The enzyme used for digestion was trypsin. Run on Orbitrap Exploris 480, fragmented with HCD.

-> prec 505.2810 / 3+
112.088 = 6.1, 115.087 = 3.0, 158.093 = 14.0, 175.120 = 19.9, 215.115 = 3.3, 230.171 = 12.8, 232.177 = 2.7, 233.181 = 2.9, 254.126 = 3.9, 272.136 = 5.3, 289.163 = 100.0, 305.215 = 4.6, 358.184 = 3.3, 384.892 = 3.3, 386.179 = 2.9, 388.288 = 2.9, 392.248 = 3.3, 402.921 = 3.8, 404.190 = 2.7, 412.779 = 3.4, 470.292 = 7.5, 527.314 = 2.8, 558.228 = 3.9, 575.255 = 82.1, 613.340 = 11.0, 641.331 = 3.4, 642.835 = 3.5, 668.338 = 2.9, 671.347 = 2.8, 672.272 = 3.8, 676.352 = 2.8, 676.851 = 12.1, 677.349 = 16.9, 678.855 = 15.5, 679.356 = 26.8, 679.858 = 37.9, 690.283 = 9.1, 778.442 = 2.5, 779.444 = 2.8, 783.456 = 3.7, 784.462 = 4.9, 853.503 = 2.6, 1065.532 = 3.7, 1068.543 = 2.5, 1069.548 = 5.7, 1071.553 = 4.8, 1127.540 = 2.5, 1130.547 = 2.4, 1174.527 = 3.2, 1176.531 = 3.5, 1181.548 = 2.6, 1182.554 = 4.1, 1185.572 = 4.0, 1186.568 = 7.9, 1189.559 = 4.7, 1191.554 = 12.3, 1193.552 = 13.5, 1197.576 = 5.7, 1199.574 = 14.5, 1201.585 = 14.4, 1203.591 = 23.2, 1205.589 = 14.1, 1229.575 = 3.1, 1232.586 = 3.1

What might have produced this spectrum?
(+304.21)-SK(+304.21)DGGGDGGR, 99%

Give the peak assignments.
m/z 289.16: y3+
m/z 575.26: y7+
m/z 175.12: y1+
m/z 158.09: y1-NH3+
m/z 613.34: b7++
m/z 690.28: y8+
m/z 470.29: b3++
m/z 112.09: Imm-R-NH3
m/z 272.14: y3-NH3+
m/z 305.22: cleaved tag
m/z 558.23: y7-NH3+
m/z 672.27: y8-H2O+
m/z 412.78: b2++
m/z 215.12: y2-NH3+
m/z 392.25: b1+
m/z 386.18: y4-H2O+
m/z 527.31: b5++
m/z 404.19: y4+

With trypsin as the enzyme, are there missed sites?
The sequence shows 1: after K2.

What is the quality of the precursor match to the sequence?
Theory gives m/z 505.2787; the error is then +4.6 ppm.

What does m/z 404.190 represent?
m/z 404.190 corresponds to y4+, i.e. the last 4 residues (DGGR), charge 1+.